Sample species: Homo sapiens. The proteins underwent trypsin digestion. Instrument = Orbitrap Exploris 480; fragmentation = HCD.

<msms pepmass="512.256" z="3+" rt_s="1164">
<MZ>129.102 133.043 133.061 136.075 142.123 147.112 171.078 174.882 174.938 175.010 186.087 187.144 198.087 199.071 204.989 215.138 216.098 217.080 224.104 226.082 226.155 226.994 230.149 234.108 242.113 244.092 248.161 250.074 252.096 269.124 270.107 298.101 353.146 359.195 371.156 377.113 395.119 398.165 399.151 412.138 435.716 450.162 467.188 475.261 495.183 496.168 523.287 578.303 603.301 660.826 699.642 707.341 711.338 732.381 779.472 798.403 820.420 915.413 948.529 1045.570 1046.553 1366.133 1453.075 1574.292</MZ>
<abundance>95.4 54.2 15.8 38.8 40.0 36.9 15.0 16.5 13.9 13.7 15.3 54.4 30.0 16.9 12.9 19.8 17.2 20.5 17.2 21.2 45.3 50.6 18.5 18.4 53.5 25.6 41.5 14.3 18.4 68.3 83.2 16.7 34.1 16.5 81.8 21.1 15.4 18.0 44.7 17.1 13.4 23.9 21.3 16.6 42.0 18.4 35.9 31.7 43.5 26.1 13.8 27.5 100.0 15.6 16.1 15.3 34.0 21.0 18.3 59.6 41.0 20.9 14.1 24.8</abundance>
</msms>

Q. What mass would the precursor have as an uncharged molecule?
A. 1533.746 Da [(m/z − 1.00728) × 3].

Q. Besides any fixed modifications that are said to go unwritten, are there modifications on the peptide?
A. Yes. Mods: carbamidomethylation on C4.

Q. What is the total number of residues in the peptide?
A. 13 residues in total.

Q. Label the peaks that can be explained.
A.
147.112  y1
248.161  y2
578.303  y5
707.341  y6
820.420  y7
948.529  y8
1045.570  y9
523.287  y9^2
603.301  y10^2
660.826  y11^2
711.338  y12^2
215.138  b2
129.102  y1-18
230.149  y2-18
359.195  y3-17
187.144  a2
377.113  int TDC(cam)
133.043  imm. C(cam)

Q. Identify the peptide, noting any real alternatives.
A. ITDC(cam)PKLEAMQTK (confident, 99%)

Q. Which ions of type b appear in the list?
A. b2.

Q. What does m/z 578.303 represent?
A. The signal at m/z 578.303 corresponds to y5, namely the last 5 residues (AMQTK), charge 1+.

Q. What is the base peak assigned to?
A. It is y12^2 at m/z 711.338: the last 12 residues (TDCPKLEAMQTK), charge 2+.

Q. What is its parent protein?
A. Probable ATP-dependent RNA helicase DDX41 (DDX41, Q9UJV9), residues 592 to 604.